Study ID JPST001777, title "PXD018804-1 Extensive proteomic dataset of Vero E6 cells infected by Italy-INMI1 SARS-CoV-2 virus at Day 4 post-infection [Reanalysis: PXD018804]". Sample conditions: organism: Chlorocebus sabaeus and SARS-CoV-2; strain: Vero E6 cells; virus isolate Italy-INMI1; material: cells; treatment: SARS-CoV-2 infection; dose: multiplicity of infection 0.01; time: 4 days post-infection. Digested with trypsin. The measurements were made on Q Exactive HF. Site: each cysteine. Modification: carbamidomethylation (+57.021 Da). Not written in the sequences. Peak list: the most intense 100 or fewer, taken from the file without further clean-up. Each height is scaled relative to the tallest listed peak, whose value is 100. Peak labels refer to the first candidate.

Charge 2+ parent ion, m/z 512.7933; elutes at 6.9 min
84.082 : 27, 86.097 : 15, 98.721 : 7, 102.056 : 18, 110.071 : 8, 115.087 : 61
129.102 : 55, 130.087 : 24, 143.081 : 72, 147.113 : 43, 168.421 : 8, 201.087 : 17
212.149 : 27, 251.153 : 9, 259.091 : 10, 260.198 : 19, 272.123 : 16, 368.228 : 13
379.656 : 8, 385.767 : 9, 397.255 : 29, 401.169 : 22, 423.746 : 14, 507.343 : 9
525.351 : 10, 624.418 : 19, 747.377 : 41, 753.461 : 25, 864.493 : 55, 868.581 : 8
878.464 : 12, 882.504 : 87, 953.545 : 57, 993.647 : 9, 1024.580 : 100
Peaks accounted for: 1024.580 = p, 882.504 = y7, 143.081 = b2, 115.087 = a2, 953.545 = y8, 129.102 = y1-H2O, 864.493 = y7-H2O, 147.113 = y1, 747.377 = b7-H2O, 397.255 = y3, 84.082 = Imm-K-NH3, 753.461 = y6, 130.087 = y1-NH3, 401.169 = b4, 624.418 = y5, 260.198 = y2, 102.056 = Imm-E, 201.087 = int. AE, 272.123 = b3, 86.097 = Imm-L/I, 368.228 = y6-H2O(2+), 878.464 = b8, 525.351 = y4, 259.091 = int. EE, 507.343 = y4-H2O, 110.071 = Imm-H
Match: AAEEVKHLK 0.99
Mods: none
Chemical formula: C45H77N13O14
Mass error: +0.7 ppm
Share of listed intensity explained: 90%
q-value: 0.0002